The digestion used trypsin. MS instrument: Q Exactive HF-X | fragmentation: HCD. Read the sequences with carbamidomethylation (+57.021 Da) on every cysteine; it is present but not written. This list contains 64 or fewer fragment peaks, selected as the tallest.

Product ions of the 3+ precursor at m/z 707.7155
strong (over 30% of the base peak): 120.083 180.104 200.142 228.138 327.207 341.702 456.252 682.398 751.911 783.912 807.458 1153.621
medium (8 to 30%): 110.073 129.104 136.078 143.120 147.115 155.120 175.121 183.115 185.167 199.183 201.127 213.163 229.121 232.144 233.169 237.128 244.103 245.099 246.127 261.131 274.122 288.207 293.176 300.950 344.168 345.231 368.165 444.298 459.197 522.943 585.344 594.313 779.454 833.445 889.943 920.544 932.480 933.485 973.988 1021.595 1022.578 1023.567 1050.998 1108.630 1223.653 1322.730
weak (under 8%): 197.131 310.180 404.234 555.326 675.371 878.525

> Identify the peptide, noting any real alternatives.
1. NLVEVPM(+15.99)VDSTIPHEVIGR - 0.99

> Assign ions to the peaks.
110.07 [imm. H], 175.12 [y1], 185.17 [internal LV-CO], 197.13 [internal VP], 200.14 [a2], 201.13 [internal VE-CO], 213.16 [internal LV], 228.14 [b2], 229.12 [internal VE], 232.14 [y2], 245.10 [internal PM(+15.99)], 310.18 [b3-NH3], 327.21 [b3], 344.17 [internal VPM(+15.99)], 345.23 [y3], 404.23 [y7++], 444.30 [y4], 456.25 [b4], 459.20 [internal PM(+15.99)VD], 555.33 [b5], 751.91 [y14-CH4SO++], 783.91 [y14++], 807.46 [y7], 833.45 [y15++], 920.54 [y8], 1021.60 [y9], 1108.63 [y10], 1223.65 [y11], 1322.73 [y12]

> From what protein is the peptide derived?
Small ribosomal subunit protein uS5 (rpsE, A0A2R7ZUI9, Carnobacterium divergens), residues 70 to 88.